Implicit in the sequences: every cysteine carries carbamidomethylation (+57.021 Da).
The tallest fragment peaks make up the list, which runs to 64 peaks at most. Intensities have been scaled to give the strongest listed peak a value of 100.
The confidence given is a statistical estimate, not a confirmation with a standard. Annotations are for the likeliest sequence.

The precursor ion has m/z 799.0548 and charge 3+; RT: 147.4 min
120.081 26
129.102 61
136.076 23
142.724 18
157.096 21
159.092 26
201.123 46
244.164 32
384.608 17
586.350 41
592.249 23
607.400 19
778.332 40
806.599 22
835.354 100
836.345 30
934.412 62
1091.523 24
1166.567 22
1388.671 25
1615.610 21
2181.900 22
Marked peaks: y4 = 592.249, y6 +GW = 835.354, y7 +V = 934.412, b7 = 778.332, b10 +SLI = 1091.523, Imm-W = 159.092
Candidates, best first:
1. ATNWAM[Oxidation]SSLILGSIVGWEQCR [0.90]
Elemental formula: C104H163N29O32S2
Theoretical neutral mass: 2394.1460 Da
Mass error: -1.4 ppm
Intensity explained: 38%
Backbone bonds with an ion: 5 of 20
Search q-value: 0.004
Protein match: Cytochrome c oxidase assembly protein COX20, mitochondrial (COX20, Q04935)
Residues: 116-136
Species: Saccharomyces cerevisiae
Residues the ladder does not order: A1-S7, S8-I10, L11-I14, G16-W17, E18-R21

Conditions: Organism: Saccharomyces cerevisiae. The sample: material: mitochondria. Proteolytic enzyme: trypsin. What were the spectra measured on? Orbitrap Exploris 480.